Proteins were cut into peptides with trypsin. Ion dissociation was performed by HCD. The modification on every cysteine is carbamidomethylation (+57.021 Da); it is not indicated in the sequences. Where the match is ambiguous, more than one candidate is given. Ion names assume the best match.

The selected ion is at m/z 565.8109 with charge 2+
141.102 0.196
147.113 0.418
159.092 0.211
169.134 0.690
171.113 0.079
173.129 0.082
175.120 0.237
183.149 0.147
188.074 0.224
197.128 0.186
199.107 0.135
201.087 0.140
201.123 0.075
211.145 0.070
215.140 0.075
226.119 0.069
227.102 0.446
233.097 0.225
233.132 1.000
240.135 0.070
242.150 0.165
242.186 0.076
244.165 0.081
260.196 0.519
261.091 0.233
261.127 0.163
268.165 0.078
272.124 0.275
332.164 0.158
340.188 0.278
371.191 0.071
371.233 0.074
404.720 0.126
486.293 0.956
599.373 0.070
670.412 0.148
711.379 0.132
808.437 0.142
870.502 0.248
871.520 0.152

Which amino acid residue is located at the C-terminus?
That is lysine (K).

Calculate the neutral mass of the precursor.
From (m/z − 1.00728) × 2 we get 1129.607 Da.

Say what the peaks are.
147.11 = y1, 260.20 = y2, 486.29 = y4, 599.37 = y5, 670.41 = y6, 261.13 = b2, 332.16 = b3, 242.19 = y2-H2O, 371.23 = y3-H2O, 197.13 = b2-CH4SO, 268.17 = b3-CH4SO, 233.13 = a2, 183.15 = int. LP-CO, 199.11 = int. PE-CO, 201.09 = int. AE, 211.15 = int. LP, 227.10 = int. PE, 272.12 = int. AEA, 340.19 = int. LPE

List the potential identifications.
M[+15.9949]IAEALPELK
Match confidence: 99%